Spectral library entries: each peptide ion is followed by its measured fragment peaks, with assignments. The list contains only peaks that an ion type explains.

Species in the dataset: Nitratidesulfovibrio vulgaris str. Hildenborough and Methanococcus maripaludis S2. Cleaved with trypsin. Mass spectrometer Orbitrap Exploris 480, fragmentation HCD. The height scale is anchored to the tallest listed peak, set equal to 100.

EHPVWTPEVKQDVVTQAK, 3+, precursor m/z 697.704
110.07	10	H immonium
129.10	38	y1-H2O+
147.11	9	y1+
159.09	7	W immonium
169.13	14	internal PV-CO
197.13	13	internal PV
218.15	8	y2+
239.11	10	a2+
249.10	62	b2-H2O+
267.11	100	b2+
326.17	6	internal PEV
383.21	15	internal PVW
447.26	13	y4+
463.23	5	b4+
484.26	23	internal PVWT
508.79	10	y9++
546.33	8	y5+
558.33	8	y10++
645.39	10	y6+
671.37	28	y12++
691.70	8	p-H2O+++
692.03	12	p-NH3+++
721.90	11	y13++
732.35	6	b6-H2O+
750.36	7	b6+
760.42	15	y7+
814.94	20	y14++
815.44	24	y14++ M+1
864.47	8	y15++
871.45	7	y8-NH3+
888.48	21	y8+
904.00	7	y16-H2O++
904.49	9	y16-NH3++
913.00	77	y16++
976.46	6	b8+
1016.58	10	y9+
1341.74	37	y12+
1442.79	6	y13+
Confidence in the match: confident